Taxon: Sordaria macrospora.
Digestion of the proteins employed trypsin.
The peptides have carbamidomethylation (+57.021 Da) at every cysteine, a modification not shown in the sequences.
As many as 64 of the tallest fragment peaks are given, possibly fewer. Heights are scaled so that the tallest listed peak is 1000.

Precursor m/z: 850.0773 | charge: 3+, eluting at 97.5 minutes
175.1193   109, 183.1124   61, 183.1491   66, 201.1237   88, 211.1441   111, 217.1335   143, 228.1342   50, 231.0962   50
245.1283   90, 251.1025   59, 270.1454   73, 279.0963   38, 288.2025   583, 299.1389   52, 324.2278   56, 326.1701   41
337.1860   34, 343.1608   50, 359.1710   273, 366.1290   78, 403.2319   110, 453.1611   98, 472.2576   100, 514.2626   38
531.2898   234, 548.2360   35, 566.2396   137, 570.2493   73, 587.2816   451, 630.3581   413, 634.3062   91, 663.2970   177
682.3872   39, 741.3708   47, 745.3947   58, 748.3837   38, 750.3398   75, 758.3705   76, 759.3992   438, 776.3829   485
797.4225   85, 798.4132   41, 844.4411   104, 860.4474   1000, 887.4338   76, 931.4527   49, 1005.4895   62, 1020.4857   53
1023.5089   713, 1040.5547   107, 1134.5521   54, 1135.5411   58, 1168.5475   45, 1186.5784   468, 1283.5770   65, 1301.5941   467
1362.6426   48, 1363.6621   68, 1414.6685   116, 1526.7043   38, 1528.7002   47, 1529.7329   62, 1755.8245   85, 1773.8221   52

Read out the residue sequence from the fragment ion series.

Charge 3+ and m/z 850.0773 put the neutral mass of the precursor at 2547.210 Da.

y-ion series, C-terminus onward, starting at 19.018 (water plus a proton):
y1 175.1193: +156.1015 = R
y2 288.2025: +113.0832 = L/I
y3 403.2319: +115.0294 = D
y4 531.2898: +128.0579 = Q
y5 630.3581: +99.0683 = V
y6 759.3992: +129.0411 = E
y7 860.4474: +101.0482 = T
y8 1023.5089: +163.0615 = Y
y9 1186.5784: +163.0695 = Y
y10 1301.5941: +115.0157 = D
y11 1414.6685: +113.0744 = L/I
y12 1528.7002: +114.0317 = N
From the last y ion to the intact peptide (MH+): 1019.52 = residues left unassigned

b ions read from the N-terminal end; the starting point is a proton (1.007):
b2 201.1237: +200.1164 = a gap consistent with L/I + S, or T + V
b? 566.2396: +365.1159 = residues left unassigned
b? 663.2970: +97.0574 = P
b? 776.3829: +113.0859 = L/I
b? 1020.4857: +244.1028 = a gap consistent with F + P, or M(+15.99) + P
b? 1362.6426: +342.1569 = residues left unassigned

These singly charged ions give only part of the sequence: (200.1164 Da)(365.1159 Da)PL(244.1028 Da)NLDYYTEVQDLR. Leu and Ile weigh the same, so both are written L.

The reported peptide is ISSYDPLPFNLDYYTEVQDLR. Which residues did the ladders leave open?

- IS: calculated 200.116, observed 200.1164
- SYD: calculated 365.122, observed 365.1159
- PF: calculated 244.121, observed 244.1028
Its calculated mass is 2547.217 Da, and the precursor gives 2547.210.

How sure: 0.99
Ion assignments: {"175.12": "y1", "183.11": "b2-H2O", "183.15": "PL-CO internal", "201.12": "b2", "211.14": "PL internal", "217.13": "PF-CO internal", "228.13": "NL internal", "231.10": "TE internal", "245.13": "PF internal", "251.10": "SY internal", "270.15": "b3-H2O", "279.10": "YD internal", "288.20": "y2", "326.17": "DPL internal", "343.16": "NLD internal", "359.17": "PFN internal", "366.13": "SYD internal", "403.23": "y3", "453.16": "SSYD internal", "472.26": "LPFN internal", "514.26": "y4-NH3", "531.29": "y4", "548.24": "b5-H2O", "566.24": "b5", "587.28": "PFNLD internal", "630.36": "y5", "663.30": "b6", "682.39": "PLPFNL internal", "748.38": "a7", "758.37": "b7-H2O", "759.40": "y6", "776.38": "b7", "860.45": "y7", "1005.49": "y8-H2O", "1020.49": "b9", "1023.51": "y8", "1134.55": "b10", "1168.55": "y9-H2O", "1186.58": "y9", "1283.58": "y10-H2O", "1301.59": "y10", "1362.64": "b12", "1414.67": "y11", "1528.70": "y12", "1755.82": "y14-NH3"}